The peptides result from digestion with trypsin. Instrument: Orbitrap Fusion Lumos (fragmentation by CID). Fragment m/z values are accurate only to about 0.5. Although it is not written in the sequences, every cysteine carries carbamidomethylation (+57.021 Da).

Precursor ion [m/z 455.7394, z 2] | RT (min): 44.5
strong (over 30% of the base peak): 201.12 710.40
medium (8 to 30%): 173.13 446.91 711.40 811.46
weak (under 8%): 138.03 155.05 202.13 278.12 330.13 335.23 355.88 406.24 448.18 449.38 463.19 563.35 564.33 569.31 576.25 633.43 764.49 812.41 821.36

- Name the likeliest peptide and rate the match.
  VTFDIGMK - near certain

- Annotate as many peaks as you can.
  710.40 y6
201.12 b2
711.40 y6 isotope
446.91 precursor-18^2
173.13 a2
811.46 y7
812.41 y7 isotope
563.35 y5
448.18 y4
335.23 y3
330.13 b3-18
463.19 b4
564.33 y5 isotope
633.43 b6
576.25 b5
764.49 b7
278.12 y2

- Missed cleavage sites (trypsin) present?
  There are none.

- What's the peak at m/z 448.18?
  Ion y4 is the peak at m/z 448.18: the last 4 residues (IGMK), charge 1+.